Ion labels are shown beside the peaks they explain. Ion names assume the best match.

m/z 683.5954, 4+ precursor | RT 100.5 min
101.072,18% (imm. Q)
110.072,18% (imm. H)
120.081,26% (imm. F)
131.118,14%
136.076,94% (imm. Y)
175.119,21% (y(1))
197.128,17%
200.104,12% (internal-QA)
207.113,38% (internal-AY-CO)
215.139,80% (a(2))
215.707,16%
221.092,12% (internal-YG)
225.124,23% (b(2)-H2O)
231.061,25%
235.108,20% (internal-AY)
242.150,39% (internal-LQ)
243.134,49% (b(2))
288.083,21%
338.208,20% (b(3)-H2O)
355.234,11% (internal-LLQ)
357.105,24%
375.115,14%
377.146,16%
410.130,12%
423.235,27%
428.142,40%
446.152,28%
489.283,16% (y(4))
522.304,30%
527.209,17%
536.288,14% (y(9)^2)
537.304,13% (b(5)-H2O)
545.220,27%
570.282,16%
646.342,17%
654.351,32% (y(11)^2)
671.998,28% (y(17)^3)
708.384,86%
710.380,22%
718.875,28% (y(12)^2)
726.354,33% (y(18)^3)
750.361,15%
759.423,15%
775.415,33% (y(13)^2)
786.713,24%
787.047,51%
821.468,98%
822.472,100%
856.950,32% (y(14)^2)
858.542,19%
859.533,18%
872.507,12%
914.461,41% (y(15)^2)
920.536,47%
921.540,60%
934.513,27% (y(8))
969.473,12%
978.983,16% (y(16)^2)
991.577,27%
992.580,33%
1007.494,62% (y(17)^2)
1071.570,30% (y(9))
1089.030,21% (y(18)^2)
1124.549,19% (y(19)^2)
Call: ELLQAYGEDYIEHVHGQFLNSLR [99%]
PTMs: none | Error: +4.5 ppm | Source protein: 11-beta-hydroxysteroid dehydrogenase type 2 (Hsd11b2, P51661) | Location: 290-312 | Taxon: Mus musculus | Observed mass: 2730.352 Da | Order taken from the database: E1-L2, L3-Q4, H13-V14, G16-L19, N20-L22
Apparently also in the isolation window: DDGSAVIWVTFR, charge 2, m/z 683.35; its peaks: b(2) = 231.061, b(3) = 288.083, b(4) = 375.115, y(3) = 423.235, b(5) = 446.152, y(4) = 522.304, b(6) = 545.220, y(5) = 708.384, y(6) = 821.468, y(7) = 920.536, y(8) = 991.577

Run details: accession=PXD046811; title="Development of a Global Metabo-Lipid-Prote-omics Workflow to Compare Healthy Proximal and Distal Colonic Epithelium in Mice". The sample is from Mus musculus. Experimental condition: genotype: wild type; health: healthy. Peptides were generated by digestion with trypsin. Instrument: Q Exactive HF-X; fragmentation: HCD.